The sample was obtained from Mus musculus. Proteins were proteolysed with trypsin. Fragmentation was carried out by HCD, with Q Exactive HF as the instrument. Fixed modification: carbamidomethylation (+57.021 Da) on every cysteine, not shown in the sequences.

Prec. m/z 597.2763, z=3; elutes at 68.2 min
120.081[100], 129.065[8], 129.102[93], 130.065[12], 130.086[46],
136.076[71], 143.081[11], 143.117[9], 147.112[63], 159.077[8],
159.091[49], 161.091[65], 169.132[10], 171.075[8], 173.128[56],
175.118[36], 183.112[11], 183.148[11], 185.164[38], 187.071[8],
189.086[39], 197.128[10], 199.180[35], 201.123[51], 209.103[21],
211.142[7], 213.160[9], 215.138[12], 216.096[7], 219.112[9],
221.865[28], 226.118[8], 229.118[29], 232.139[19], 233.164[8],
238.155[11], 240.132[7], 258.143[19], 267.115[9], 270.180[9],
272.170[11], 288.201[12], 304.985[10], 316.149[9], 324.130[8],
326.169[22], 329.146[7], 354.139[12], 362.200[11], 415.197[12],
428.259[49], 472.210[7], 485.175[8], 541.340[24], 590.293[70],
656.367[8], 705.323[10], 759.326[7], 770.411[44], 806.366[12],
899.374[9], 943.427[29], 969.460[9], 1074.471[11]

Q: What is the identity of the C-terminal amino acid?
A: The residue is lysine (K).

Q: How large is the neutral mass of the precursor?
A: Neutral mass: 1788.807 Da; formula: (m/z − 1.00728) × 3.

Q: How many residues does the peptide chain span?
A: 15 amino acid residues.

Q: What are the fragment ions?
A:
m/z 147.112: y1 +K
m/z 362.200: y3 +SQ
m/z 590.293: y5 +PM
m/z 705.323: y6 +D
m/z 806.366: y7 +T
m/z 943.427: y8 +H
m/z 472.210: y8^2
m/z 1074.471: y9 +M
m/z 189.086: b2 +TS
m/z 129.102: y1-H2O
m/z 130.086: y1-NH3
m/z 258.143: y2-NH3
m/z 171.075: b2-H2O
m/z 161.091: a2
m/z 316.149: int(SLD)
m/z 354.139: int(HTD)
m/z 415.197: int(DLW)
m/z 485.175: int(MHTD)
m/z 159.091: immonium W

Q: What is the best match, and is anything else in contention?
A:
  TSLDLWMHTDPMSQK: 99%